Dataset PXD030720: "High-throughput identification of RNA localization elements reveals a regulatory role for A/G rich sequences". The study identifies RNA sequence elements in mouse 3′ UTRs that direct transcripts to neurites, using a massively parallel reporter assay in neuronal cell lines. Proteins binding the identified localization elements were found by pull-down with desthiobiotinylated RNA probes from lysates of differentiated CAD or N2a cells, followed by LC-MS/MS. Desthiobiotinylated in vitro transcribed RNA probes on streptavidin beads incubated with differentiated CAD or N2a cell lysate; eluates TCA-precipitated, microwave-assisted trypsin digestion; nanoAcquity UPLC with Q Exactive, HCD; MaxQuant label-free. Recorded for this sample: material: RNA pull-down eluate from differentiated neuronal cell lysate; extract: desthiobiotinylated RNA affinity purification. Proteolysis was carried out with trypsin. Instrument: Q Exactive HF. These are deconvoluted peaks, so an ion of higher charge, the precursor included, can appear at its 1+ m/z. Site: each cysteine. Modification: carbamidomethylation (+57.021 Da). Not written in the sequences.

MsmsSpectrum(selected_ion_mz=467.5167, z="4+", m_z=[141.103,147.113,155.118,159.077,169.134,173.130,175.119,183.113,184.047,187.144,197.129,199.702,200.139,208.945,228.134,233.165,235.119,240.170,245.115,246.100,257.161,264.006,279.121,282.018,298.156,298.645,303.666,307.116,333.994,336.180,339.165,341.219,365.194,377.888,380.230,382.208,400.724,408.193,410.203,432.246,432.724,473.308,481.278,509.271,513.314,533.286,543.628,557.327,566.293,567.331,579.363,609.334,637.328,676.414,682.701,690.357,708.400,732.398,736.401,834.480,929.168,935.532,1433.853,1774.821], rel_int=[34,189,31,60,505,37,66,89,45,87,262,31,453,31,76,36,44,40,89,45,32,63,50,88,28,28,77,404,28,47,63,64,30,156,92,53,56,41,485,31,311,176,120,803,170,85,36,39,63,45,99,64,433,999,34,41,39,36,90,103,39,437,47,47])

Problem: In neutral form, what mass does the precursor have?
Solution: 1866.038 Da [(m/z − 1.00728) × 4].

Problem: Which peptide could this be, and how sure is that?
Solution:
1. NLPPSGAVPVTGTPPHVVK 0.99

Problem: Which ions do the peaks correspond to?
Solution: 147.113 -> y(1) | 159.077 -> int TG | 169.134 -> int VP-CO | 173.130 -> y(3)++ | 197.129 -> int VP | 200.139 -> a(2) | 228.134 -> b(2) | 235.119 -> int PH | 339.165 -> int PPSG | 377.888 -> y(11)+++ | 380.230 -> y(7)-H2O++ | 410.203 -> int PPSGA | 481.278 -> a(5) | 509.271 -> b(5) | 557.327 -> y(11)-H2O++ | 566.293 -> b(6) | 579.363 -> y(5) | 609.334 -> a(7) | 637.328 -> b(7) | 676.414 -> y(6) | 708.400 -> a(8) | 736.401 -> b(8) | 834.480 -> y(8) | 935.532 -> y(9)

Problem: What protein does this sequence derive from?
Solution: Ras GTPase-activating protein-binding protein 1 (G3bp1, P97855), residues 256 to 274.

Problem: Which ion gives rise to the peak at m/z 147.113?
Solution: The ion y(1) accounts for m/z 147.113: the last residue (K), charge 1+.